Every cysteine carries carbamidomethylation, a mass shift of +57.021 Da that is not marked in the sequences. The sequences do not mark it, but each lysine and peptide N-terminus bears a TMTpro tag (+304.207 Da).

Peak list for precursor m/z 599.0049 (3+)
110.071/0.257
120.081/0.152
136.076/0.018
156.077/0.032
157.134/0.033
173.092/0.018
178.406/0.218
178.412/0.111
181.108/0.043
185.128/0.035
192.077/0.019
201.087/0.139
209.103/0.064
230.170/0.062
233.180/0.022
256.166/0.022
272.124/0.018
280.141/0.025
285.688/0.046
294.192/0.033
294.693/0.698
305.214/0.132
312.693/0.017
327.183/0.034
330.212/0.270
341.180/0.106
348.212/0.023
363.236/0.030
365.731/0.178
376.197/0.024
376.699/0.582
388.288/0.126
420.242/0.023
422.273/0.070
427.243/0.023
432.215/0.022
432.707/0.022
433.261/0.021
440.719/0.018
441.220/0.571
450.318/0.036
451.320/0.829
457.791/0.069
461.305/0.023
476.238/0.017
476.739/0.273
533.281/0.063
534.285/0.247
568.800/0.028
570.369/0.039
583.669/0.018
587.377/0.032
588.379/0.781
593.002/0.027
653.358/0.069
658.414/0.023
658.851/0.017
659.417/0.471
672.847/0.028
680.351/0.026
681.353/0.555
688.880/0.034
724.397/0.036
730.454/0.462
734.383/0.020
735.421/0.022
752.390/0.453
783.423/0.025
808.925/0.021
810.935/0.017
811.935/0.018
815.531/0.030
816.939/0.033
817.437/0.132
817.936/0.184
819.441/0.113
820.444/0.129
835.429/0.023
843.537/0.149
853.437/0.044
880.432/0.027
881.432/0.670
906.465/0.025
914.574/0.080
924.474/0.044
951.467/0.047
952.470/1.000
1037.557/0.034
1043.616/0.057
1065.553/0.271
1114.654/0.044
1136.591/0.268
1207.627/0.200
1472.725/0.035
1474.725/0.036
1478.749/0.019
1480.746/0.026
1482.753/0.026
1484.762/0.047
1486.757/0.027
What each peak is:
y1 +K	451.32
y2 +H	588.38
y2^2	294.69
y3 +A	659.42
y3^2	330.21
y4 +A	730.45
y4^2	365.73
y5 +L	843.54
y5^2	422.27
y6 +A	914.57
y6^2	457.79
y7 +E	1043.62
y8 +A	1114.65
b1 +S[+27.9949]	420.24
b2 +N	534.29
b3 +F	681.35
b4 +A	752.39
b5 +E	881.43
b6 +A	952.47
b7 +L	1065.55
b8 +A	1136.59
b9 +A	1207.63
b10^2 +H	672.85
y2-18	570.37
b4-18	734.38
a3	653.36
a4	724.40
a5	853.44
a6	924.47
a7	1037.56
parent-18^3	593.00
AL-28 internal	157.13
AE-28 internal	173.09
AH-28 internal	181.11
AL internal	185.13
AE internal	201.09
AH internal	209.10
ALA internal	256.17
AEA internal	272.12
AAH internal	280.14
H immonium	110.07
F immonium	120.08
cleaved tag	305.21
Leading candidate: S[+27.9949]NFAEALAAHK (0.90)
Mods: formylation on S1; Calculated mass: 1793.9921 Da; Bonds covered: 10 of 10; Order not fixed by the main ion series: none

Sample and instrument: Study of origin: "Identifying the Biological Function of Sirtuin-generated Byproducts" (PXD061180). Sample: Homo sapiens. The sample: strain: HCT116; material: cell lysate; extract: soluble fraction after 48-58 °C heat gradient; multiplexed treatments: water control, O-acetyl-ADP-ribose, ADP-ribose, nicotinamide, NAD, AMP (1 mM each). Protease: trypsin. The fragmentation method was HCD, and the measurements were made on Orbitrap Fusion Lumos.